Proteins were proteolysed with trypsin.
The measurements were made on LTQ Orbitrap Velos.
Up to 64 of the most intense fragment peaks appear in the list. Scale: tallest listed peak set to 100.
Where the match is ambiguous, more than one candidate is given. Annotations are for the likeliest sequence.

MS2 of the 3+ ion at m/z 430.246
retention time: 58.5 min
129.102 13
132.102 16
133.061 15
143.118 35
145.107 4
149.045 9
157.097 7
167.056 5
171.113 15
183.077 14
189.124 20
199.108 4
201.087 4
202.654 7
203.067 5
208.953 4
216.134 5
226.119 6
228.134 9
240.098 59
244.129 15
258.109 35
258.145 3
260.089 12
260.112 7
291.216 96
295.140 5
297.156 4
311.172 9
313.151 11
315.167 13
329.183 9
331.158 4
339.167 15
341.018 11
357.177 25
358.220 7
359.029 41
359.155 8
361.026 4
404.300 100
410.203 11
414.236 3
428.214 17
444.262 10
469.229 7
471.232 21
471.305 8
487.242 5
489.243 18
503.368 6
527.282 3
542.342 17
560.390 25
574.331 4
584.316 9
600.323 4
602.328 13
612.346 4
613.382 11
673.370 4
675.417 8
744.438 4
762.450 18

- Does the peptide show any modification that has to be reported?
  Yes, the peptide has acetylation on the N-terminus and an iTRAQ 4-plex tag on K12.

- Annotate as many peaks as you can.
  m/z 291.216: y1
m/z 404.300: y2
m/z 202.654: y2^2
m/z 503.368: y3
m/z 560.390: y4
m/z 675.417: y5
m/z 762.450: y6
m/z 201.087: b2
m/z 258.109: b3
m/z 357.177: b4
m/z 428.214: b5
m/z 527.282: b6
m/z 744.438: y6-18
m/z 183.077: b2-18
m/z 240.098: b3-18
m/z 339.167: b4-18
m/z 410.203: b5-18
m/z 329.183: a4
m/z 129.102: int GV-28
m/z 143.118: int VA-28
m/z 157.097: int GV
m/z 171.113: int VA
m/z 203.067: int SD
m/z 226.119: int SGV-18
m/z 228.134: int GVA
m/z 244.129: int SGV
m/z 258.145: int AVS
m/z 260.089: int SDG
m/z 315.167: int SGVA
m/z 359.155: int VSDG

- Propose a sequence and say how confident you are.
  [Acetyl]-ASGVAVSDGVIK[iTRAQ4plex] [99%]

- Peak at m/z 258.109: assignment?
  The ion observed at m/z 258.109 is b3. It represents the first 3 residues (ASG), charge 1+.

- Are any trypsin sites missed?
  Zero missed sites.